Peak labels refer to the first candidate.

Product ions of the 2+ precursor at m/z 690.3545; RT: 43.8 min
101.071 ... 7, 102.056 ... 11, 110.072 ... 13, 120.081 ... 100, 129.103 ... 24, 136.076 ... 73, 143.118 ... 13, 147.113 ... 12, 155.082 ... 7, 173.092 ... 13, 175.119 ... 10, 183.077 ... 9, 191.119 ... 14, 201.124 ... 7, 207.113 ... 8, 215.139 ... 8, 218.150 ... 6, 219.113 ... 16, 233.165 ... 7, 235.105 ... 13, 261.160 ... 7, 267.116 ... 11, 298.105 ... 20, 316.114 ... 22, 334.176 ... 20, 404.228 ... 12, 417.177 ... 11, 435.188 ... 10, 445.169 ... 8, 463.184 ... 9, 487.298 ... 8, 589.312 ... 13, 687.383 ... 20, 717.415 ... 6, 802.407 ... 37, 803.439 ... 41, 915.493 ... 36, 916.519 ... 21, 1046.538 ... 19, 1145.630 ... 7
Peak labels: 136.076 immonium Y; 802.407 y7; 915.493 y8; 687.383 y6; 334.176 b3; 1046.538 y9; 143.118 a2; 102.056 immonium E; 175.119 y1; 487.298 y4; 101.071 immonium Q
Best match: GLYMLDAELQAR (very strong)
Matched intensity: 36% | Protein match: Ferritin (ANACAC_03530, B0MIS5) | Order not shown by the fragments: G1-Y3, A7-E8, L9-A11
Another precursor seems to contribute: EADFIITGQWAK (2+), giving 147.113 y1; 218.150 y2; 316.114 b3; 404.228 y3; 463.184 b4; 589.312 y5; 803.439 y7

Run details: Organisms in this study: Anaerostipes caccae and Pseudoramibacter alactolyticus. Experimental condition: material: cells; time: mid-exponential phase. Protease: trypsin. Tandem mass spectra were obtained on Q Exactive by means of HCD fragmentation.